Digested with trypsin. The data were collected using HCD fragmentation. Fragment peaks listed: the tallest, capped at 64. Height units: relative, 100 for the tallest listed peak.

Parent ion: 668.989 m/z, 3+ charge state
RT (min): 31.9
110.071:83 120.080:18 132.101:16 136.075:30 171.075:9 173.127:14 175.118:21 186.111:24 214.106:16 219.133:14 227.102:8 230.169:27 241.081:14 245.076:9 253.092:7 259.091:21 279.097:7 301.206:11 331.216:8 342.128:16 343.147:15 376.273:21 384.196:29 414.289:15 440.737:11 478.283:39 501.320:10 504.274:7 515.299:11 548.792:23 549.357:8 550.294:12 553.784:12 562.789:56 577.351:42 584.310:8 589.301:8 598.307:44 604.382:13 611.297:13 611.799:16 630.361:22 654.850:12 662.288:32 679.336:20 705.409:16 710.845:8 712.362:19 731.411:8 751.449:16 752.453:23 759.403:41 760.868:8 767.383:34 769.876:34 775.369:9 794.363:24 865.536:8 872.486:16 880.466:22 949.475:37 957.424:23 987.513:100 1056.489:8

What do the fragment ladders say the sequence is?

The uncharged mass of the precursor at m/z 668.989 (3+) is 2003.945 Da.

y series, C-terminal end first, starting from the mass of water plus a proton (19.018):
y1 175.118: +156.100 = R
y? 550.294: +375.176 = an unassigned stretch
y? 679.336: +129.042 = E
y? 794.363: +115.027 = D
y? 957.424: +163.061 = Y
y? 1056.489: +99.065 = V
Between the last y ion and the whole peptide (MH+): 948.46 = an unassigned stretch

b-ion ladder, read starting at the N-terminus, from a single proton (1.007):
b1 331.216: +330.209 = T with the terminal +229.16
b2 478.283: +147.067 = F
b3 577.351: +99.068 = V
b4 705.409: +128.058 = Q
b6 949.475: +244.066 = a gap that may be D + E (this step gives no order)

Together the steps give (tmt)-TFVQ{244.066}VYDE{375.176}R, with each open stretch written as its mass.

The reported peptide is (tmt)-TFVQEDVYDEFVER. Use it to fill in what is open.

The gap of 244.066 is ED, calculated 244.070.
The gap of 375.176 is FVE, calculated 375.179.
Whole peptide: calculated 2003.968 Da, measured 2003.945.

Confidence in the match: confident, 99%
Annotated peaks:
b3	577.351
b2	478.283
b6	949.475
Imm-Y	136.075
whole tag	230.169
y6	794.363
y7	957.424
y1	175.118
y5	679.336
Imm-F	120.080
b4	705.409
y4	550.294
y8	1056.489
b1	331.216
a3	549.357